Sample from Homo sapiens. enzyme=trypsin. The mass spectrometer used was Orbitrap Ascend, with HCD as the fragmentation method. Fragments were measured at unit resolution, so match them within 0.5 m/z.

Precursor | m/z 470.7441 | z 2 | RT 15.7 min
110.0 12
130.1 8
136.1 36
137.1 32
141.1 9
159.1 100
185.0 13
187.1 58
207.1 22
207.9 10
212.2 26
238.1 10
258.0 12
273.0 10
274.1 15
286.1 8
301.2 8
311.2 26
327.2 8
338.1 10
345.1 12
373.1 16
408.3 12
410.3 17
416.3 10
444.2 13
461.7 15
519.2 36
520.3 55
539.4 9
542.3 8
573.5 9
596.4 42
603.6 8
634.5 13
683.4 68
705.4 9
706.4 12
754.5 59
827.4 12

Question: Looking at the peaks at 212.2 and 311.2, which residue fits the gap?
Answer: The peaks are 99.0 apart, matching valine (V) with residue mass 99.1.

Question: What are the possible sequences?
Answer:
- DAASGEVVGK[Label:13C(6)15N(2)], probability 99%

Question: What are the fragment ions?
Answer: 159.1 = a2; 187.1 = b2; 212.2 = y2; 258.0 = b3; 311.2 = y3; 327.2 = b4-H2O; 345.1 = b4; 410.3 = y4; 461.7 = p-H2O^2; 539.4 = y5; 596.4 = y6; 683.4 = y7; 754.5 = y8